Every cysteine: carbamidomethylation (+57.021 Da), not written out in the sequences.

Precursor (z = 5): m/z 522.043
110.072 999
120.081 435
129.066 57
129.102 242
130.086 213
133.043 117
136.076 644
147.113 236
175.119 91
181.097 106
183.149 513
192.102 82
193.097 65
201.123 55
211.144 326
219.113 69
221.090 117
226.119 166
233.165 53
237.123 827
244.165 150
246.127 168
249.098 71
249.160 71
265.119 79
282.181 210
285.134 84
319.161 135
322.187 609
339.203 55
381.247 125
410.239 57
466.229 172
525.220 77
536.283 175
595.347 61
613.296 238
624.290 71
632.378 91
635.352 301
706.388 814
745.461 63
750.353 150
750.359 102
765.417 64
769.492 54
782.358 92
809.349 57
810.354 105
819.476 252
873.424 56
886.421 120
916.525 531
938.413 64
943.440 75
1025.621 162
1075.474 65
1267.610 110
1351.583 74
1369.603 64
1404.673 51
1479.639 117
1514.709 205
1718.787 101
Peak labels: 147.11: y1, 319.16: y3, 466.23: y4, 613.30: y5, 750.36: y6, 1267.61: y10, 1404.67: y11, 1718.79: y14, 265.12: b2, 782.36: b19+++, 129.10: y1-H2O, 130.09: y1-NH3, 1514.71: y12-H2O, 237.12: a2, 525.22: CLNH internal, 110.07: imm H, 120.08: imm F, 133.04: imm C(cam), 136.08: imm Y
Potential peptides: {"TYCLNHVADQHFEQIHFFGDK": 0.99}
Modified residues: only the fixed ones; Molecular formula: C118H164N32O34S; Bonds covered: 10 of 20; Order not fixed by the main ion series: T1-Y2, C3-V7, A8-Q10, F12-I15

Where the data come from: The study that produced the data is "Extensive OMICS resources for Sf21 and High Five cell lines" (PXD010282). The study's record names Spodoptera frugiperda and Trichoplusia ni. Sample details: strain: Sf21; material: cells; extract: tryptic peptides, high pH reversed-phase prefractionated; method: MaxQuant Andromeda peak list, HCD FTMS. Proteins were digested with trypsin. Peaks come from MaxQuant's processed lists, in which most multiply charged fragments are given as 1+.